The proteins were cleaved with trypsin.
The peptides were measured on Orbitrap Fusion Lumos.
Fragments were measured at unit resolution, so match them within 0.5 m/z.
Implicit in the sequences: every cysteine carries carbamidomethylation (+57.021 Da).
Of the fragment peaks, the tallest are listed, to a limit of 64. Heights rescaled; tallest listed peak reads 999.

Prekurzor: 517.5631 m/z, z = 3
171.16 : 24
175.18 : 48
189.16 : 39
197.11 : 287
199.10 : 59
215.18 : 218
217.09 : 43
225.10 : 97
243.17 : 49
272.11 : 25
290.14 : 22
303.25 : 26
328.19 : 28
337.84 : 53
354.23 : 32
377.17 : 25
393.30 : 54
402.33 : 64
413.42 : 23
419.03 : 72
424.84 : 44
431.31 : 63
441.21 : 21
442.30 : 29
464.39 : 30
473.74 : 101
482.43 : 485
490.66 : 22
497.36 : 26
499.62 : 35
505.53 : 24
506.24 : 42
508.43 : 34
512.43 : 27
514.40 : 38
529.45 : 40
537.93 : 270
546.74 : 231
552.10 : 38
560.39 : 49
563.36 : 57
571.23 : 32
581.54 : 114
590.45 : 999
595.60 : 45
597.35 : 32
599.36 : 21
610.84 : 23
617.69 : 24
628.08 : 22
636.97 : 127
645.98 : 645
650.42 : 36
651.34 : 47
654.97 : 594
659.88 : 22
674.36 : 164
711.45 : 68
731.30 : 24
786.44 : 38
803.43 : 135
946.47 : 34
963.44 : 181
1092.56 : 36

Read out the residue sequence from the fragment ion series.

Precursor neutral mass is 1549.667 Da (m/z 517.5631, charge state 3+).

For the y series, read from the C-terminus and start from water plus a proton (19.018):
y1 175.18: +156.16 = R
y2 303.25: +128.07 = K/Q
y3 431.31: +128.06 = K/Q
y4 560.39: +129.08 = E
y5 674.36: +113.97 = N
y6 803.43: +129.07 = E
y7 963.44: +160.01 = C(+57.02)
y8 1092.56: +129.12 = E
MH+ - last y ion: 458.11 = an unread stretch

These steps get as far as (458.11 Da)ECENE(K/Q)(K/Q)R, leaving the gaps open.

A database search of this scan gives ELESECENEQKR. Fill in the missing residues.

458.11 Da is ELES, whose residues add up to 458.201.
Calculated mass 1549.668 Da; observed 1549.667 Da.

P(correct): 0.99
Annotated peaks:
590.45: y9++
645.98: y10-H2O++
654.97: y10++
482.43: y7++
537.93: y8-H2O++
546.74: y8++
215.18: a2
963.44: y7
674.36: y5
803.43: y6
581.54: y9-H2O++
225.10: b2-H2O
711.45: y11++
402.33: y6++
431.31: y3
560.39: y4
243.17: b2
175.18: y1
786.44: y6-NH3
1092.56: y8
946.47: y7-NH3
354.23: b3-H2O
303.25: y2
441.21: b4-H2O